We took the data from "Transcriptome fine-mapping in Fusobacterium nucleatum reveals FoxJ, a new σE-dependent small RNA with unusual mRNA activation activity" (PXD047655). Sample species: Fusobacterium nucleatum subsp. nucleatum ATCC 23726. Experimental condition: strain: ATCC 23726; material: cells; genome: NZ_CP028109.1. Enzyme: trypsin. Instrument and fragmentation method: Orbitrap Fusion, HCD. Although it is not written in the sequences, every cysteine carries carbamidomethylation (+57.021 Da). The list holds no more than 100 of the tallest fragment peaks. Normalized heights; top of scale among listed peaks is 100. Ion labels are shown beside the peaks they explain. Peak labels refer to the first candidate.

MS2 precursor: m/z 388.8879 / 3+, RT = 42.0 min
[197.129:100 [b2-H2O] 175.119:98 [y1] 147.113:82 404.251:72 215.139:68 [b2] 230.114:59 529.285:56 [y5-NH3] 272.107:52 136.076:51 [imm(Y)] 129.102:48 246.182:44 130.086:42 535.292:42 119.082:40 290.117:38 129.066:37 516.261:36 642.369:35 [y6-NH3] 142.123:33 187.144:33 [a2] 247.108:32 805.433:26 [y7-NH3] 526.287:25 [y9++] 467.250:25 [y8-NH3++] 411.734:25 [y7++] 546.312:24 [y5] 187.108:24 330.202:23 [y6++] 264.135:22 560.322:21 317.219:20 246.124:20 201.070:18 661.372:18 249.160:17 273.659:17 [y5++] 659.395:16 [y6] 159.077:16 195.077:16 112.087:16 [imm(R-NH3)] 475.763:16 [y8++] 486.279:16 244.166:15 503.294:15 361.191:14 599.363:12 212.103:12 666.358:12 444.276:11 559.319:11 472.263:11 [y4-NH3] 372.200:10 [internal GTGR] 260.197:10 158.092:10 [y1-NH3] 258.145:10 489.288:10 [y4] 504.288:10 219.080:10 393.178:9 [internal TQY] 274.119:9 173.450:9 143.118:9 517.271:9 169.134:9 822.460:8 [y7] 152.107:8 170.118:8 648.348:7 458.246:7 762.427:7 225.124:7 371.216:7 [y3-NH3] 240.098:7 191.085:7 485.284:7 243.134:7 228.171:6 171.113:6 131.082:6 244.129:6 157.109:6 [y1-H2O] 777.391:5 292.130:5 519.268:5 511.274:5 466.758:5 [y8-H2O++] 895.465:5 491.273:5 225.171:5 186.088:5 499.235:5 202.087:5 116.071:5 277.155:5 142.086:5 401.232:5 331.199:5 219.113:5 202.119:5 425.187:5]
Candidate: ITQYLGTGRR
Probability correct: 99%
Other possibilities: none found
PTMs: none
Calculated monoisotopic mass: 1163.6411 Da
Precursor error: +0.7 ppm
Intensity explained: 37%
Backbone bonds with an ion: 7 of 9
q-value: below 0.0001
Protein match: Small ribosomal subunit protein uS9 (rpsI, Q8RGG8)
Measured neutral mass: 1163.642 Da
Order not shown by the fragments: T7-R9